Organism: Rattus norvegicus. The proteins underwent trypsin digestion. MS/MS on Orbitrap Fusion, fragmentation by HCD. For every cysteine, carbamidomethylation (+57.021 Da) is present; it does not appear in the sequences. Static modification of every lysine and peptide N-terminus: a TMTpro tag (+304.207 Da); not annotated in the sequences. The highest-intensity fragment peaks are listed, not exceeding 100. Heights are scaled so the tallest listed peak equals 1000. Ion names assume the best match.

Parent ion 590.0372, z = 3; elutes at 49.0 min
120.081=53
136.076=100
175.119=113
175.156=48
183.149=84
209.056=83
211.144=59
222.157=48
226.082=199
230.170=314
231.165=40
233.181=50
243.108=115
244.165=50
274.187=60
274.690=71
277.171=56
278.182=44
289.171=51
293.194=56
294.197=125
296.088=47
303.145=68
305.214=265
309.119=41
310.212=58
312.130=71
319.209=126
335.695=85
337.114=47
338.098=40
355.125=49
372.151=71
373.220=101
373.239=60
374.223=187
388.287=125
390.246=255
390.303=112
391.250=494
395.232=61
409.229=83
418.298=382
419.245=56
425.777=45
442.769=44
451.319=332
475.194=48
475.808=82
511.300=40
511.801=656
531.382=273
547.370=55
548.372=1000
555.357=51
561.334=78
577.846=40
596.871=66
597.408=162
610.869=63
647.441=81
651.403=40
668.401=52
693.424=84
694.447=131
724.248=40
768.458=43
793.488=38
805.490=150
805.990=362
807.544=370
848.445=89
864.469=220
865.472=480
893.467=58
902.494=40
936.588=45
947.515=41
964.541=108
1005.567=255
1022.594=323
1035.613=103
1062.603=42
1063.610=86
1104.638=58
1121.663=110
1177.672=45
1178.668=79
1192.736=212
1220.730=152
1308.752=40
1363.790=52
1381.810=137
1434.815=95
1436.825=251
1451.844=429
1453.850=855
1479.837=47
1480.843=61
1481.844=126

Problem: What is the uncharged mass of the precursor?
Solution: In daltons, 1767.090, from (m/z − 1.00728) × 3.

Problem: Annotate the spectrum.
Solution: 451.319 y1, 548.372 y2, 274.690 y2²⁺, 647.441 y3, 1192.736 y8, 596.871 y8²⁺, 418.298 b1, 1121.663 b8, 561.334 b8²⁺, 1220.730 b9, 610.869 b9²⁺, 390.303 a1, 305.214 whole tag

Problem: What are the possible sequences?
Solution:
1. IASTIPPHVPK (prob. 0.90)

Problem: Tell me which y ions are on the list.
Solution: y1, y2, y3 and y8.

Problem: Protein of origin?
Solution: TGF-beta receptor type-2 (Tgfbr2, P38438), residues 20 to 30; the same sequence is also encoded elsewhere (other genes: 1).

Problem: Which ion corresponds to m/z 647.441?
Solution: The m/z 647.441 peak is y3, meaning the last 3 residues (VPK), charge 1+.